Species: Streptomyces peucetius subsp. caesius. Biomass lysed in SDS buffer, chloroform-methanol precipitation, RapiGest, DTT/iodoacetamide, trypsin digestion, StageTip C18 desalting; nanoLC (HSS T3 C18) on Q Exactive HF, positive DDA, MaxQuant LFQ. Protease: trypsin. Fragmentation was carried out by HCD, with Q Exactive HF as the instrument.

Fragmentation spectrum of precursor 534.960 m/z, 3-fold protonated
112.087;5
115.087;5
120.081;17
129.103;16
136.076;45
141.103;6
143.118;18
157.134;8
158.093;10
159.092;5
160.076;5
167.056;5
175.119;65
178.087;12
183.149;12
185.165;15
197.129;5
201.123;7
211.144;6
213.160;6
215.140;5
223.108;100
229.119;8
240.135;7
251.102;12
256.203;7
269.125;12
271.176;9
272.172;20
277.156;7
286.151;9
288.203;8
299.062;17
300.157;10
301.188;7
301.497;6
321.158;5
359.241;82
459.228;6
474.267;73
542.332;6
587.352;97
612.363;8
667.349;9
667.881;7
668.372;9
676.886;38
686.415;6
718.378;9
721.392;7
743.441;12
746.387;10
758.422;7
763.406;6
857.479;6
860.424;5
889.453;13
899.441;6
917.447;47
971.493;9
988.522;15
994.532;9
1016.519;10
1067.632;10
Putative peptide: SYERPLNGVIDALR, probability 0.99
Calculated monoisotopic mass: 1601.8526 Da
Intensity explained: 76%
Protein match: 3-phosphoshikimate 1-carboxyvinyltransferase (aroA, A0ABY6IEF2)
Position in protein: 140-153
Neutral mass: 1601.858 Da
Order taken from the database: P5-L6
Ions assigned: 175.119 [y1]; 288.203 [y2]; 359.241 [y3]; 474.267 [y4]; 587.352 [y5]; 686.415 [y6]; 743.441 [y7]; 857.479 [y8]; 1067.632 [y10]; 612.363 [y11(2+)]; 676.886 [y12(2+)]; 758.422 [y13(2+)]; 251.102 [b2]; 746.387 [b6]; 860.424 [b7]; 917.447 [b8]; 459.228 [b8(2+)]; 1016.519 [b9]; 158.093 [y1-NH3]; 271.176 [y2-NH3]; 667.881 [y12-H2O(2+)]; 668.372 [y12-NH3(2+)]; 899.441 [b8-H2O]; 223.108 [a2]; 889.453 [a8]; 988.522 [a9]; 183.149 [internal PL-CO]; 185.165 [internal VI-CO]; 201.123 [internal ID-CO]; 211.144 [internal PL]; 213.160 [internal VI]; 229.119 [internal ID]; 286.151 [internal ER]; 300.157 [internal IDA]; 112.087 [R-NH3 immonium]; 136.076 [Y immonium]